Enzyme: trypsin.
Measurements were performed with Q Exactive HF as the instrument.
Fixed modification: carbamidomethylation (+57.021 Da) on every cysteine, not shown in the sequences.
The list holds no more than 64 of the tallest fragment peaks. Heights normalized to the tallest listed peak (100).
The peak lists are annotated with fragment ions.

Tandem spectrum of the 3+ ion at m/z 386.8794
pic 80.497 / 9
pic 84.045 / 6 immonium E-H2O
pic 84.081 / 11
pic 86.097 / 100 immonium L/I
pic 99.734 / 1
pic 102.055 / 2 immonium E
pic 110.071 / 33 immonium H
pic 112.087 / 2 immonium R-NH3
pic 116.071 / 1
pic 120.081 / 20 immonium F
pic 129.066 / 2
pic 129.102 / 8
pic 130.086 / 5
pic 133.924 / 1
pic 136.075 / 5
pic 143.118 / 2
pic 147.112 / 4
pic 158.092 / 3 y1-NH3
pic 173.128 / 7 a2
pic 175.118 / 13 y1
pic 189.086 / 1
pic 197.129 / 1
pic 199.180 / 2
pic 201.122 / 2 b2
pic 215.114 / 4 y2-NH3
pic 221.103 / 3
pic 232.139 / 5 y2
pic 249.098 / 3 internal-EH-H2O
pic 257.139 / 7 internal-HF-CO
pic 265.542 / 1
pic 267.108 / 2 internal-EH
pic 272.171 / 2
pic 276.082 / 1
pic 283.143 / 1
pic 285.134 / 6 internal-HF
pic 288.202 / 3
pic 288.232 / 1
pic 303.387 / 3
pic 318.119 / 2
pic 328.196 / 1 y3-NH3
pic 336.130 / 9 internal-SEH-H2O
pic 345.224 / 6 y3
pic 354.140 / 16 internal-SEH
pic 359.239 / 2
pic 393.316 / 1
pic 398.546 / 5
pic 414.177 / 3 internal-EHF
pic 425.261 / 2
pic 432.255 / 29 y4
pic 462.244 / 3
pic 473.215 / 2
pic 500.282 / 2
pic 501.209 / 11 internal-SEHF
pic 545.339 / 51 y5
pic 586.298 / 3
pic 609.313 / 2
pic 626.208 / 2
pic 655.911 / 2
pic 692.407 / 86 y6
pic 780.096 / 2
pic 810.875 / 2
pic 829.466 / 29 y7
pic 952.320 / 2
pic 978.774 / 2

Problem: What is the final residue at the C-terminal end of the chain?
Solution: That is arginine (R).

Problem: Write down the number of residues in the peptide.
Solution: Peptide length = 10 residues.

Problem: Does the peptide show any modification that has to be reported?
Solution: No, nothing to report.

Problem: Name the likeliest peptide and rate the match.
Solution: LSEHFLSLGR [0.99]

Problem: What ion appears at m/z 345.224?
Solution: The annotation at m/z 345.224 is y3, which stands for the last 3 residues (LGR), charge 1+.

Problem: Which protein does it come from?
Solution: 26S proteasome non-ATPase regulatory subunit 2 (A0A3Q0KB89), residues 330 to 339; number of other genes with the same peptide: 1.

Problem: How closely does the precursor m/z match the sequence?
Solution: theoretical_mz=386.8804; error=-2.5 ppm.